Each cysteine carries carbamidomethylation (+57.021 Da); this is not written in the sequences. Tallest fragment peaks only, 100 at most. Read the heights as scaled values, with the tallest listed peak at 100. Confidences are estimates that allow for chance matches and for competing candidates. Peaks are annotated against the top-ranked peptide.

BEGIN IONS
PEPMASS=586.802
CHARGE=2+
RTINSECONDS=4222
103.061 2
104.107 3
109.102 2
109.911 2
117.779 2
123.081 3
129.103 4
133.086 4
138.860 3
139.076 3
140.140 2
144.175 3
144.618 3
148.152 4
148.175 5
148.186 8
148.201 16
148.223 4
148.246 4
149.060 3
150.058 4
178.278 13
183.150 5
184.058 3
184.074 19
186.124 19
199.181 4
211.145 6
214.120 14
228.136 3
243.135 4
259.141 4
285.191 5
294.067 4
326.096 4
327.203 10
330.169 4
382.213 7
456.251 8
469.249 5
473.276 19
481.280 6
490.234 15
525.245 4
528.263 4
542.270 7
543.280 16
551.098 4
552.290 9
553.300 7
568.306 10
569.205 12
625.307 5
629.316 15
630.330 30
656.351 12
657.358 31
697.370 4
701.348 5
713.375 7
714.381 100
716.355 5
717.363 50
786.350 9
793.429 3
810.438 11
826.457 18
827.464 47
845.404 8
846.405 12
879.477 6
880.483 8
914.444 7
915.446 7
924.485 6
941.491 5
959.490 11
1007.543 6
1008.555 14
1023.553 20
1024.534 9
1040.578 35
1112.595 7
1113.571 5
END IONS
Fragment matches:
y1 +M 150.058
y6 630.330
y7 +S 717.363
y8 +E 846.405
y9 +I 959.490
z7 701.348
b2 +NV 214.120
b3 +I 327.203
b4 +E 456.251
b5 +S 543.280
b8 +PGL 810.438
b9 +N 924.485
b10 +V 1023.553
c4 473.276
c6 +SP 657.358
c7 +G 714.381
c8 +L 827.464
c10 +NV 1040.578
c6-H 656.351
c7-H 713.375
c8-H 826.457
a2 186.124
internal LN 228.136
internal IE 243.135
internal IES 330.169
internal PGLN 382.213
internal PGLNV 481.280
First choice: NVIESPGLNVM (confidence 99%)
Molecular formula: C50H85N13O17S
Share of listed intensity explained: 59%
Cleavages seen: 9 of 10
Taxon: Homo sapiens
Order not fixed by the main ion series: N1-V2

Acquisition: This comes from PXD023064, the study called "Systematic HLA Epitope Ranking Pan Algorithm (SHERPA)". The sample derives from Homo sapiens. These are peptides measured without any protease digest. Mass spectrometer: Orbitrap Fusion Lumos. Fragmentation method: EThcD.